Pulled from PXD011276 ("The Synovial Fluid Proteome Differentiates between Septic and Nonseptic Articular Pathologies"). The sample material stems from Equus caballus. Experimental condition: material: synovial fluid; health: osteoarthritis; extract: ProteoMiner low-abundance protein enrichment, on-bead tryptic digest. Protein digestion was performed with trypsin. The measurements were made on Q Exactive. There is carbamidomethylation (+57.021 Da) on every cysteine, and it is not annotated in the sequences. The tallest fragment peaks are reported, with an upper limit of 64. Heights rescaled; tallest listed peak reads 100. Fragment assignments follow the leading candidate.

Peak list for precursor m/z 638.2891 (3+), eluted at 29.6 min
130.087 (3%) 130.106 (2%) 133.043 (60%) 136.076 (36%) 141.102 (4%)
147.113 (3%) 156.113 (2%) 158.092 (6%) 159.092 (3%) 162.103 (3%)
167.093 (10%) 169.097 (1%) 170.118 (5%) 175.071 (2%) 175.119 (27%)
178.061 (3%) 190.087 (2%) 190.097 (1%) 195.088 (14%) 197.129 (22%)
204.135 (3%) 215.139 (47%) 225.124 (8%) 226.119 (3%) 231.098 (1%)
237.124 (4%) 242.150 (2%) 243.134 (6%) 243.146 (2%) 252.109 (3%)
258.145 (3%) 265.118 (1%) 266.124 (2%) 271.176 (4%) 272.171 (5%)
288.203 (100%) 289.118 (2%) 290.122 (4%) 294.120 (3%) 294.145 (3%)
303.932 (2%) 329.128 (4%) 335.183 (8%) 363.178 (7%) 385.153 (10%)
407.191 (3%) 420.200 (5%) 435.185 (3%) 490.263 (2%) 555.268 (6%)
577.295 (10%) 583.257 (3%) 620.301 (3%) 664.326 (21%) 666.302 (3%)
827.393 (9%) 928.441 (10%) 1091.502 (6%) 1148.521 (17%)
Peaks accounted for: 175.119 y1 +R | 288.203 y2 +I | 490.263 y4 +SD | 577.295 y5 +S | 664.326 y6 +S | 827.393 y7 +Y | 928.441 y8 +T | 1091.502 y9 +Y | 1148.521 y10 +G | 243.134 b2 +EI | 158.092 y1-NH3 | 271.176 y2-NH3 | 237.124 y4-NH3++ | 225.124 b2-H2O | 385.153 b3-H2O | 215.139 a2 | 141.102 internal-PA-CO | 167.093 internal-GH-CO | 169.097 internal-PA | 175.071 internal-SS | 195.088 internal-GH | 226.119 internal-PAG | 252.109 internal-GHG | 265.118 internal-YT | 266.124 internal-AGH | 329.128 internal-CPA | 363.178 internal-PAGH | 420.200 internal-PAGHG | 133.043 immonium C(cam) | 136.076 immonium Y
Peptide: EICPAGHGYTYSSSDIR
Reliability: very strong
Other candidates: -
Calculated monoisotopic mass: 1911.8421 Da; Precursor mass error: +1.7 ppm; Species: Equus caballus; Precursor neutral mass: 1911.845 Da; Order not fixed by the main ion series: E1-I2, C3-H7, S14-D15